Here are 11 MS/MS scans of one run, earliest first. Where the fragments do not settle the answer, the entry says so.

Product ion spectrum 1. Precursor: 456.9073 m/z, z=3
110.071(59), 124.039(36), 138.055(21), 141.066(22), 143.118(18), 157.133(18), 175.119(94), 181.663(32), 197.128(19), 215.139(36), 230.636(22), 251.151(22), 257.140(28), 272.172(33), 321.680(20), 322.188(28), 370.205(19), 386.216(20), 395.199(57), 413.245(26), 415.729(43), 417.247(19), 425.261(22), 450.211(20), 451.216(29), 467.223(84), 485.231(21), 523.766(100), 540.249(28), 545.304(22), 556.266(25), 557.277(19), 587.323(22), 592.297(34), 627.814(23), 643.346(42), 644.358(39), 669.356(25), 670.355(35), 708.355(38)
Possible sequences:
1. LAHLAEGSEERR at M+1 (0.99)
Formula: C56H94N20O20
Theoretical neutral mass: 1366.6953 Da
Protein match: Nitrate reductase alpha subunit (narG, P9WJQ3)
Residues: 980-991
Protein's organism: Mycobacterium tuberculosis
Interpreted peaks:
  110.071 immonium H
  157.133 a2
  175.119 y1
  230.636 y3^2
  322.188 b3
  395.199 y10^3
  467.223 y8^2
  523.766 y9^2
  592.297 y10^2
  627.814 y11^2

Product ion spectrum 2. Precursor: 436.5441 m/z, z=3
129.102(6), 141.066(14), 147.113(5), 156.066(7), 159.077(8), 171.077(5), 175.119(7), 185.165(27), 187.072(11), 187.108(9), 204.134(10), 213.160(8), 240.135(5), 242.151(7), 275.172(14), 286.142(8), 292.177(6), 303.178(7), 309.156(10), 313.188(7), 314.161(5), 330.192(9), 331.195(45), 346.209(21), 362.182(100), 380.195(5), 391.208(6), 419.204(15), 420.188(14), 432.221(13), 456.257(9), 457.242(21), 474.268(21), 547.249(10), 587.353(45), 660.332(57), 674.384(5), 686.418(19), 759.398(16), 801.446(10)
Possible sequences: no confident match

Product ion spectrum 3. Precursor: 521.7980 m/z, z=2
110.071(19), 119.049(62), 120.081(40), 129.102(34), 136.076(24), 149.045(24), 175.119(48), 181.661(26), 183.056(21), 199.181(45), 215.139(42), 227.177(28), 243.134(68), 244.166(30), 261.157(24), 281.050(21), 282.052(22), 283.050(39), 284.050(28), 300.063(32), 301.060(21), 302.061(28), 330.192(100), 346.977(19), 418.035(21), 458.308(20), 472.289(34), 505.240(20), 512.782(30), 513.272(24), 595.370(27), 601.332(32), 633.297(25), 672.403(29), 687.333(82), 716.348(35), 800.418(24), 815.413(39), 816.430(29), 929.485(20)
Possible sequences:
1. ILVVEDEPK at M+1 (0.55)
2. none of these (0.45)
Interpreted peaks:
  129.102 y1-18
  199.181 a2
  227.177 b2
  244.166 y2
  512.782 precursor-17^2
  716.348 y6
  815.413 y7

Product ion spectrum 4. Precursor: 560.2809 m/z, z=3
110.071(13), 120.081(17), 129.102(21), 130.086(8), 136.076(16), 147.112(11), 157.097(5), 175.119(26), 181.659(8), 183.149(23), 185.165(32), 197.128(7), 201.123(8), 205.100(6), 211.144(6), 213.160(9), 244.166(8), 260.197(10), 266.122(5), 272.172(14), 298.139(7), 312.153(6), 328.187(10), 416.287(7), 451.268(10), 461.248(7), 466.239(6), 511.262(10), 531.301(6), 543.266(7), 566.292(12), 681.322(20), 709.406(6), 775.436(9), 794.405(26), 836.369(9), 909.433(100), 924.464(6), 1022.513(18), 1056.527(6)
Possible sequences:
1. PIAGHM(ox)FTNYDGVLK (0.85)
2. none of these (0.15)
Formula: C76H115N19O22S
Theoretical neutral mass: 1677.8185 Da
Protein match: Fructose-bisphosphate aldolase (fba, P9WQA3)
Residues: 286-300
Protein's organism: Mycobacterium tuberculosis
Interpreted peaks:
  110.071 immonium H
  120.081 immonium F
  129.102 y1-18
  130.086 y1-17
  136.076 immonium Y
  147.112 y1
  183.149 a2
  211.144 b2
  260.197 y2
  266.122 int(AGH)
  312.153 b6^2
  416.287 y4
  1056.527 y9

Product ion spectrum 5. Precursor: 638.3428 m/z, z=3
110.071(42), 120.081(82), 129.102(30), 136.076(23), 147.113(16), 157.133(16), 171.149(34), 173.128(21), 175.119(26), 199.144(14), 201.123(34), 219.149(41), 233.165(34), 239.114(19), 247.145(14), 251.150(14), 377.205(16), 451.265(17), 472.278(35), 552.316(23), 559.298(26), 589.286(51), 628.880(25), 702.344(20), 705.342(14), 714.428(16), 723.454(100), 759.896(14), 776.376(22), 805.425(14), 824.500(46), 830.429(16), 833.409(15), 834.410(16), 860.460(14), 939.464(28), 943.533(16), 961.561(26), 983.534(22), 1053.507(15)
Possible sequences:
1. KLAEPGDDLLSTIAQANR at M+1 (0.60)
2. none of these (0.40)
Interpreted peaks:
  175.119 y1
  559.298 y5
  860.460 y8
  939.464 b9

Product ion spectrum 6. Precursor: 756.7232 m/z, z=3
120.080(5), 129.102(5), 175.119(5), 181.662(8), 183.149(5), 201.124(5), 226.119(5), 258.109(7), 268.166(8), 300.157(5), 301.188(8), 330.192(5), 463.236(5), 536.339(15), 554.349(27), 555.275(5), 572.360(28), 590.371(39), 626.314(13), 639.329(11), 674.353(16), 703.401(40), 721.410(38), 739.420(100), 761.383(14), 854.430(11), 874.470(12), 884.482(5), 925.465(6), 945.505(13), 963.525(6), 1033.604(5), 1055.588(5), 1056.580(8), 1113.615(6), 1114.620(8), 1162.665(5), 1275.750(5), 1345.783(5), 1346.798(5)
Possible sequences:
1. PAVSAEAIDAAAQQALSPFEGPK (0.90)
Formula: C100H158N26O34
Theoretical neutral mass: 2267.1434 Da
Protein match: Probable succinate dehydrogenase [iron-sulfur subunit] (Succinic dehydrogenase) (Rv0248c, O53670)
Residues: 454-476
Protein's organism: Mycobacterium tuberculosis
Interpreted peaks:
  120.080 immonium F
  129.102 y1-18
  258.109 int(DAA)
  268.166 b3
  300.157 int(AID)
  301.188 y3
  555.275 b6
  626.314 b7
  674.353 y6
  761.383 y7
  854.430 b9
  874.470 y8
  925.465 b10
  945.505 y9

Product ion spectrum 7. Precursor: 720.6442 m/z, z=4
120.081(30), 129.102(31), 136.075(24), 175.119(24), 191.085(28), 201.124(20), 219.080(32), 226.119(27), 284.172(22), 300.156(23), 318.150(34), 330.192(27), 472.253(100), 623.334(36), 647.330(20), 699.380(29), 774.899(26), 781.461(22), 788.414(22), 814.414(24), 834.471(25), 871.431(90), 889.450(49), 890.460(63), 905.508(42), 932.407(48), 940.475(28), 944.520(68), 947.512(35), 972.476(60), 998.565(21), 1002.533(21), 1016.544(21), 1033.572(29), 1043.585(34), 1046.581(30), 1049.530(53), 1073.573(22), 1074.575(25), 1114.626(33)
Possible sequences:
1. ILMHQPLGGVTGSAADIAIQAEQFAVIK at M+1 (0.90)
Formula: C129H212N34O38S
Theoretical neutral mass: 2877.5422 Da
Protein match: ATP-dependent Clp protease proteolytic subunit 1 (clpP1, P9WPC5)
Residues: 120-147
Protein's organism: Mycobacterium tuberculosis
Interpreted peaks:
  120.081 immonium F
  129.102 y1-18
  623.334 b5
  774.899 b16^2
  834.471 y7
  905.508 y8
  947.512 b9
  1016.544 y9-17
  1033.572 y9
  1046.581 b10

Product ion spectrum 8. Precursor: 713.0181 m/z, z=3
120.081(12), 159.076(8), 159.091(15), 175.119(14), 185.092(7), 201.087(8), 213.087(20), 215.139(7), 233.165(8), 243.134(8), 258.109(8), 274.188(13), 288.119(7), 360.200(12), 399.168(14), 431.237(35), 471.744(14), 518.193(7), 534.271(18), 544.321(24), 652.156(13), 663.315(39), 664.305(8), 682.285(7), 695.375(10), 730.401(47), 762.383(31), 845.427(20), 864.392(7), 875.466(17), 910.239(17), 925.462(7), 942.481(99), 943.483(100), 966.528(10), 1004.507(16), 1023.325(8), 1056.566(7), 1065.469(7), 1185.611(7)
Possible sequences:
1. QW(kyn)DTFLSAELPDWLAANR (0.35)
2. none of these (0.65)
Interpreted peaks:
  120.081 immonium F
  159.076 int(SA)
  159.091 immonium W
  175.119 y1
  185.092 int(PD-28)
  201.087 int(AE)
  213.087 int(PD)
  215.139 int(EL-28)
  243.134 int(EL)
  288.119 int(SAE)
  360.200 y3
  399.168 int(PDW)
  431.237 y4
  471.744 y8^2
  518.193 b4-17
  544.321 y5
  682.285 b5
  730.401 y6
  845.427 y7
  864.392 b7-18
  925.462 y8-17
  942.481 y8
  943.483 y8 isotope

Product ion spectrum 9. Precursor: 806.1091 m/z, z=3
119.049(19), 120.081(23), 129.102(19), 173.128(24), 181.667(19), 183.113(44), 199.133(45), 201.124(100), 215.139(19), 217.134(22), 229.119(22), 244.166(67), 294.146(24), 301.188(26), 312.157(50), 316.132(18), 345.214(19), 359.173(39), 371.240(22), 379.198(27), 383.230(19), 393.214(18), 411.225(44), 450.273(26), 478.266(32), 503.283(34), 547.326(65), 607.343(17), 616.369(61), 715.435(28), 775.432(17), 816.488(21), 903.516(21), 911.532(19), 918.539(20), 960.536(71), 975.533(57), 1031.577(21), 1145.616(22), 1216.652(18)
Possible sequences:
1. QPLGVVAGITPFNFPAM(ox)IPLW(kyn)K (0.35)
2. none of these (0.65)
Interpreted peaks:
  120.081 immonium F
  129.102 y1-18
  379.198 b4-17
  450.273 y3
  478.266 b5-17
  547.326 y4
  911.532 y8-64
  918.539 b10-18
  975.533 y8

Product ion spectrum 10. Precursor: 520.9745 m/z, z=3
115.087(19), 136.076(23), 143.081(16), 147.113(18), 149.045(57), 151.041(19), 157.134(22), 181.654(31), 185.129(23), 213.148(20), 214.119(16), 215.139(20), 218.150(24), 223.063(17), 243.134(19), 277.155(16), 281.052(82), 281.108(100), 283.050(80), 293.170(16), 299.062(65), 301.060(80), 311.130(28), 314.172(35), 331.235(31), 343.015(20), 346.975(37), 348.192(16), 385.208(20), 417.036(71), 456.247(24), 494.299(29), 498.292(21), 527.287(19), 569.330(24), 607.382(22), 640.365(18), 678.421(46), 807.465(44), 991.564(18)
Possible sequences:
1. AAALELALEALYLAK at M+1 (0.99)
Formula: C73H122N16O21
Theoretical neutral mass: 1558.8970 Da
Protein match: Possible magnesium chelatase (Rv0958, P71552)
Residues: 431-445
Protein's organism: Mycobacterium tuberculosis
Interpreted peaks:
  115.087 a2
  136.076 immonium Y
  143.081 b2
  147.113 y1
  214.119 b3
  218.150 y2
  314.172 int(ALE)
  331.235 y3
  348.192 int(ALY)
  385.208 int(AALE)
  456.247 b5
  494.299 y4
  569.330 b6
  607.382 y5
  640.365 b7
  678.421 y6
  807.465 y7

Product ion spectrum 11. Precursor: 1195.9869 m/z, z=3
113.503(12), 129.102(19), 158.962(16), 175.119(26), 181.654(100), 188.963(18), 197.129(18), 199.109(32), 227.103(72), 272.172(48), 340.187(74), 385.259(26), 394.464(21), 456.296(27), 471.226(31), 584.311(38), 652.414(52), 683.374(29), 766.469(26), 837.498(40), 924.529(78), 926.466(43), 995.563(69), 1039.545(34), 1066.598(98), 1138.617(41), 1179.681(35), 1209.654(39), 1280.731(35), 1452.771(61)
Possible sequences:
1. KPTDAAVAGDIVAVAGLPEIMIGDTLAASANPVALPR at M+1 (0.99)
Formula: C158H266N42O50S
Theoretical neutral mass: 3583.9284 Da
Protein match: Large ribosomal subunit assembly factor BipA (typA, O06563)
Residues: 283-319
Protein's organism: Mycobacterium tuberculosis
Interpreted peaks:
  175.119 y1
  197.129 int(PV)
  199.109 int(PT)
  227.103 int(PE)
  272.172 y2
  340.187 int(LPE)
  385.259 y3
  456.296 y4
  471.226 int(PEIM)
  584.311 b6
  652.414 y6
  683.374 b7
  766.469 y7
  837.498 y8
  924.529 y9
  926.466 b10
  995.563 y10
  1039.545 b11
  1066.598 y11
  1138.617 b12
  1179.681 y12
  1209.654 b13
  1280.731 y13
  1452.771 y15

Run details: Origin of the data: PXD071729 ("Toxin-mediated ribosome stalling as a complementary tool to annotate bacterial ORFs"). Sample from Mycobacterium tuberculosis H37Rv. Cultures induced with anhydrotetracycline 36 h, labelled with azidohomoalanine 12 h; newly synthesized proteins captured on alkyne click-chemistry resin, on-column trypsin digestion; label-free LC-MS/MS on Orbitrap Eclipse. Digestion protease: trypsin. The instrument in this experiment was Orbitrap Eclipse.